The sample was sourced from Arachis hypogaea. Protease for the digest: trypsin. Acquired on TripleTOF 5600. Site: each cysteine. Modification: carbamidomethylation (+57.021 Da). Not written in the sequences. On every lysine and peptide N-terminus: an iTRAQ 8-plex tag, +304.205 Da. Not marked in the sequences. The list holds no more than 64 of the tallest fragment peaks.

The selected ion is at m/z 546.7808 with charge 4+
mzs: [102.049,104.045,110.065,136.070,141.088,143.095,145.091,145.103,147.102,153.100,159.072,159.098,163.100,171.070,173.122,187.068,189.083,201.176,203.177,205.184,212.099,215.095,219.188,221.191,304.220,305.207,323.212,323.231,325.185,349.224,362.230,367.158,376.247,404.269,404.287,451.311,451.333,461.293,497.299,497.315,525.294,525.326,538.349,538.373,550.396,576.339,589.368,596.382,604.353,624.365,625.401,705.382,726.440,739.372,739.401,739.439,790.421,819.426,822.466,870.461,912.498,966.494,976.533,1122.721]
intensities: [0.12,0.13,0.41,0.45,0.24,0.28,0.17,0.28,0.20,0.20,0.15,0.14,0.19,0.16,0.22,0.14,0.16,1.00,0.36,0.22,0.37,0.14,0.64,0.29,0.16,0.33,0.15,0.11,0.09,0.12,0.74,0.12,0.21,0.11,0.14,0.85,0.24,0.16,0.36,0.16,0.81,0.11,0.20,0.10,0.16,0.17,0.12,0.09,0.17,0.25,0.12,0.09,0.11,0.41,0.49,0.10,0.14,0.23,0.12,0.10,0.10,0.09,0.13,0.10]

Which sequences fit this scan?
  GYVDMSTVDADTSSK, 99%

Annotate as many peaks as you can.
362.23 b1, 451.31 y1, 497.30 a2, 525.29 b2, 538.35 y2, 596.38 a3, 624.37 b3, 726.44 y4, 739.40 b4, 912.50 y6